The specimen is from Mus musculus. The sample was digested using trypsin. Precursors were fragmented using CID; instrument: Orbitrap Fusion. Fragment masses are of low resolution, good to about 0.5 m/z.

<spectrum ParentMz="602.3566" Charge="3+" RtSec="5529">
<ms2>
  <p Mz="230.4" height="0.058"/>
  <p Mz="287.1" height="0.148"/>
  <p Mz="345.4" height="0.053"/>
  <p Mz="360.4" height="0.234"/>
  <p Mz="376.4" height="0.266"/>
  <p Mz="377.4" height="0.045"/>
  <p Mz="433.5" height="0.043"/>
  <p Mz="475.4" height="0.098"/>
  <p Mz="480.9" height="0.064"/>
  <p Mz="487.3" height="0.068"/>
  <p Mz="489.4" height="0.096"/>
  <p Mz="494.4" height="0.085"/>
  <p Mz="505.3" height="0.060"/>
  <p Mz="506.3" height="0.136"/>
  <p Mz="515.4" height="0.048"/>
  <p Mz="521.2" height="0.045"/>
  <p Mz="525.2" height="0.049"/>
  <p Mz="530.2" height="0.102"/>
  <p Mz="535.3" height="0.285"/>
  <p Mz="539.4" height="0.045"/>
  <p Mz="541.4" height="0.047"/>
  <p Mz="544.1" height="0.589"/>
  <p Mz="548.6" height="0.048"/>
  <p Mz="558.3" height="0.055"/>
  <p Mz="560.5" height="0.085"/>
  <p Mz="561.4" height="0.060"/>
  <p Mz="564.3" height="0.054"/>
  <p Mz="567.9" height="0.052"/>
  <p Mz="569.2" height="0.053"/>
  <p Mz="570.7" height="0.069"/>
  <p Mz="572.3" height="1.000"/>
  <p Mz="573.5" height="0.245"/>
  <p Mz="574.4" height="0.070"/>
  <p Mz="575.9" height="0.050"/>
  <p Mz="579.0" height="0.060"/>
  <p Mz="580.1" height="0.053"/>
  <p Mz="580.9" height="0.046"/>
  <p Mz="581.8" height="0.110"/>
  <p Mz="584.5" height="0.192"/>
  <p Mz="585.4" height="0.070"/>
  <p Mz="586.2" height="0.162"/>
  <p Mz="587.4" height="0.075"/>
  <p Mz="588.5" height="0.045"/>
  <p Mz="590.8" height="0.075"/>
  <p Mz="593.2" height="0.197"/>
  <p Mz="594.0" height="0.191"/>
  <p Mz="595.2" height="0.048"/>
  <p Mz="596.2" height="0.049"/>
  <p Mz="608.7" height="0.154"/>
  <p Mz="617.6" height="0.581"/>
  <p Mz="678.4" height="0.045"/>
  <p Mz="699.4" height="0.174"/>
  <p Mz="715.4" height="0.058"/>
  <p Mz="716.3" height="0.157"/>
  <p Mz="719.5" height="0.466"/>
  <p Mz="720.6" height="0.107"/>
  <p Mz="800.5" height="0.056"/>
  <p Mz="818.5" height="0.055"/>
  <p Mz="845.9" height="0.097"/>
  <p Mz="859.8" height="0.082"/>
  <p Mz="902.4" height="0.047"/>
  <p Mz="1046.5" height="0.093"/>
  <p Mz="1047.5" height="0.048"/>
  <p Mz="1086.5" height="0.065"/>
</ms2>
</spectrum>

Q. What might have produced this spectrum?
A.
1. IADSK[TMT6plex]DQVFPVK[TMT6plex] - 0.98

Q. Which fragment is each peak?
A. 376.4 -> y1, 475.4 -> y2, 572.3 -> y3, 719.5 -> y4, 360.4 -> y4 2+, 818.5 -> y5, 494.4 -> b7 2+, 544.1 -> b8 2+, 617.6 -> b9 2+, 715.4 -> b11 2+, 377.4 -> y1 iso1, 573.5 -> y3 iso1, 720.6 -> y4 iso1